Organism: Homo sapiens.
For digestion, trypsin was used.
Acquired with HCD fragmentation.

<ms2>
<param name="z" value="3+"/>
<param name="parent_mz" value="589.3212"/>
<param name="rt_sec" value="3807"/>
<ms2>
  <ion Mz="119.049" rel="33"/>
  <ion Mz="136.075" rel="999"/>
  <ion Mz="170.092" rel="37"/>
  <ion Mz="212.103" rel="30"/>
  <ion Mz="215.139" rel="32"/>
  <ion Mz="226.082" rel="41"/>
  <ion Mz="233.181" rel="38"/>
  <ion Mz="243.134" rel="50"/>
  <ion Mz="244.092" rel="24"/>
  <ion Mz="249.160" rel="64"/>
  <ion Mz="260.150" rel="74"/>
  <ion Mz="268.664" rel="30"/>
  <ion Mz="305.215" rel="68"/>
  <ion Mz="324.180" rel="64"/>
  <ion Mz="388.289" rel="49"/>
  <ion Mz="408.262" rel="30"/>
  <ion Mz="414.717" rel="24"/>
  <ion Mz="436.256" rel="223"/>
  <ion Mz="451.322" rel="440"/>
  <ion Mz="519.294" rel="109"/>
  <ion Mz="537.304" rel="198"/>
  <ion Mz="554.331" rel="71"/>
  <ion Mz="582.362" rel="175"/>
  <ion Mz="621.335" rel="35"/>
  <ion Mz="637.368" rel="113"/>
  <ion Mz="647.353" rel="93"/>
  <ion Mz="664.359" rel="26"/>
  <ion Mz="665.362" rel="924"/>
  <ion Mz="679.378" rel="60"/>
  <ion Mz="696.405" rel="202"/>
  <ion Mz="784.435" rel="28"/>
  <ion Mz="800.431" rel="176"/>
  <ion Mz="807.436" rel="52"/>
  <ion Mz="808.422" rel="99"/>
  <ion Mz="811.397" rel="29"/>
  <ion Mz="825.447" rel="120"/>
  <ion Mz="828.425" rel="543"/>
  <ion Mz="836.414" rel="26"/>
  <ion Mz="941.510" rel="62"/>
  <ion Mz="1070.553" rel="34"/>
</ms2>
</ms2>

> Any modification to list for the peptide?
Yes, as follows: a TMTpro tag on the N-terminus and a TMTpro tag on K9.

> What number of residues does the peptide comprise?
9 residues long.

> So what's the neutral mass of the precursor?
The m/z less the proton mass (1.00728), all multiplied by 3, is 1764.942 Da.

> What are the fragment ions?
y1+ 451.322; y2+ 582.362; y3+ 696.405; y4+ 825.447; b1+ 436.256; b2+ 537.304; b3+ 665.362; b4+ 828.425; b5+ 941.510; b6+ 1070.553; y3-NH3+ 679.378; y4-H2O+ 807.436; y4-NH3+ 808.422; b2-H2O+ 519.294; b3-H2O+ 647.353; b4-NH3+ 811.397; a1+ 408.262; a3+ 637.368; a4+ 800.431; int. LE-CO 215.139; int. EN-H2O 226.082; int. LE 243.134; int. EN 244.092; imm(Y) 136.075; cleaved tag 305.215

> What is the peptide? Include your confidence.
(tmtpro)-MTQYLENMK(tmtpro)
Conf.: 99%